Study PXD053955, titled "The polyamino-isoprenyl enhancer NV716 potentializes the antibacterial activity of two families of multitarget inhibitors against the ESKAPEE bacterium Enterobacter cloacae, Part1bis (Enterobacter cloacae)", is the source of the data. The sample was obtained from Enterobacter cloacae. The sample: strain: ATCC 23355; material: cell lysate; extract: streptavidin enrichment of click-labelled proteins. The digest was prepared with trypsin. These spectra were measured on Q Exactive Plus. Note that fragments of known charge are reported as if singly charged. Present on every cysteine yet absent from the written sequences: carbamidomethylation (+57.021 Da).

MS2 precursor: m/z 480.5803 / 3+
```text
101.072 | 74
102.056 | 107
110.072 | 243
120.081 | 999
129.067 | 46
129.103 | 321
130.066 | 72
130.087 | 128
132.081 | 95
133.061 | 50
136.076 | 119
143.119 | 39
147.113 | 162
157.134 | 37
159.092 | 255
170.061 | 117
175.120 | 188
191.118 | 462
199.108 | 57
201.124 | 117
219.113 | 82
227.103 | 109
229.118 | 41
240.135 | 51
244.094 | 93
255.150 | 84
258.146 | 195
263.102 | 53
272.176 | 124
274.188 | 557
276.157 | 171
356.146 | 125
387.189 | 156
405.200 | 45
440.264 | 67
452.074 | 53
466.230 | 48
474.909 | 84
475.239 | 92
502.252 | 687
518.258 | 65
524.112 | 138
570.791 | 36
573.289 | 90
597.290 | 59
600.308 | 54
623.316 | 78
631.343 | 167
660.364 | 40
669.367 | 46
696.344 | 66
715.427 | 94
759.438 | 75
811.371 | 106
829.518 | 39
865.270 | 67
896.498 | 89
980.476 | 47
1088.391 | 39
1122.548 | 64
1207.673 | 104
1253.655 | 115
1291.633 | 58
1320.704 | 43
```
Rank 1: WLEDHKLEDVR
Conf.: 99%
Alternatives: none in contention
Modifications: none; Calculated mass: 1438.7205 Da; Neutral mass: 1438.719 Da; Order not fixed by the main ion series: E3-D4, E8-D9
Annotation: {"102.056": "immonium E", "110.072": "immonium H", "159.092": "immonium W", "175.120": "y1", "272.176": "a2", "274.188": "y2", "405.200": "b6²⁺", "474.909": "prec-NH3³⁺", "475.239": "prec-NH3³⁺ 13C", "518.258": "y4", "570.791": "y9²⁺", "631.343": "y5", "759.438": "y6", "896.498": "y7", "1122.548": "y9-H2O", "1253.655": "y10"}